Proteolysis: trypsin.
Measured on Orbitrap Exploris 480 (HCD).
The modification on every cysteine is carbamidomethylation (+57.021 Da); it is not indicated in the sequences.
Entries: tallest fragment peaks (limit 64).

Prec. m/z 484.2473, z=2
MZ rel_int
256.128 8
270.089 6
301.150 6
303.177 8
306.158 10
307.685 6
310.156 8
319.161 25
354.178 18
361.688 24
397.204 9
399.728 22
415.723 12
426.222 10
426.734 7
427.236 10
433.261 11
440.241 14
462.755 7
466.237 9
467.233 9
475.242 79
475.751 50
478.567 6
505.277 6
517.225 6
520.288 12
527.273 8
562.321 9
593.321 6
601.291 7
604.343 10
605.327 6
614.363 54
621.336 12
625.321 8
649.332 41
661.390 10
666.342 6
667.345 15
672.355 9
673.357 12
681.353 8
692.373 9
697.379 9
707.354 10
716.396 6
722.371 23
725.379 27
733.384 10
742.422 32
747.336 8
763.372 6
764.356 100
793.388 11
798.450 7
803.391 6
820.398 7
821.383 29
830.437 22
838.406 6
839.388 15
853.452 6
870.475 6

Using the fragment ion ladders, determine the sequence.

The precursor at m/z 484.2473, charge 2+, has a neutral mass of 966.480 Da.

b-ion ladder, read starting at the N-terminus, from a single proton (1.007):
b ion 433.261: +432.254 = unidentified residues
b ion 520.288: +87.027 = S
b ion 649.332: +129.044 = E
b ion 764.356: +115.024 = a mass that would fit D
b ion 821.383: +57.027 = G
The gap from the last b ion to the whole peptide (MH+, less water) is 128.09, which corresponds to K

Sequence with mass gaps: {432.254}SE{115.024}GK.

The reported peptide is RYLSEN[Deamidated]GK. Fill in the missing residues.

RYL weighs 432.249, for the gap of 432.254.
N[Deamidated] weighs 115.027, for the gap of 115.024.
Its calculated mass is 966.477 Da, and the precursor gives 966.480.

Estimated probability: 95%
Peak identities:
| m/z | ion |
|---|---|
| 764.356 | b6 |
| 475.242 | precursor-H2O(2+) |
| 649.332 | b5 |
| 821.383 | b7 |
| 319.161 | y3 |
| 621.336 | a5 |
| 520.288 | b4 |
| 793.388 | a7 |
| 433.261 | b3 |
| 747.336 | b6-NH3 |
| 301.150 | y3-H2O |
| 517.225 | y5-H2O |